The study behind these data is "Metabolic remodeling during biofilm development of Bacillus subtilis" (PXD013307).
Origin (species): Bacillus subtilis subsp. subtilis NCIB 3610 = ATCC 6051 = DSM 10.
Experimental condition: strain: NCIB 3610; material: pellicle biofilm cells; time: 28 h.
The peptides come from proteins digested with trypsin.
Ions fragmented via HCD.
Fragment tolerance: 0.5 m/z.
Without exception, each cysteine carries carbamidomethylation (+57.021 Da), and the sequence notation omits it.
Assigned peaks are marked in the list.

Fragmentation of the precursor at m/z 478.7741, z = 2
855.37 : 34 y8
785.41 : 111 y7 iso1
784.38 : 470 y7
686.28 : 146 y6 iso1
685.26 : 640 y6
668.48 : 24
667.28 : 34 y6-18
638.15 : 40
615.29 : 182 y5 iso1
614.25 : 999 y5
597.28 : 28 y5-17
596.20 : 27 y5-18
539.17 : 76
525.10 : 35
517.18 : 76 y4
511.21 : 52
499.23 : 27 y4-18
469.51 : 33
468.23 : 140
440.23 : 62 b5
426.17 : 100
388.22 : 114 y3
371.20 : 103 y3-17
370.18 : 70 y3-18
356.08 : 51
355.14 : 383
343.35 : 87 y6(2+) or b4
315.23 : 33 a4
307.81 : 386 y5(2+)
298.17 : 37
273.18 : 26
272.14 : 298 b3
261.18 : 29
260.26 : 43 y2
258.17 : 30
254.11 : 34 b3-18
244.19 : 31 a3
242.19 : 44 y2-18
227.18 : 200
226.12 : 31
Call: TAVAPEQIK [0.99]
Modifications: none | Molecular formula: C42H73N11O14 | Monoisotopic mass: 955.5338 Da | Precursor mass error: -0.2 ppm | Bond coverage: 7 of 8 | Protein's organism: Bacillus subtilis | Precursor neutral mass: 955.534 Da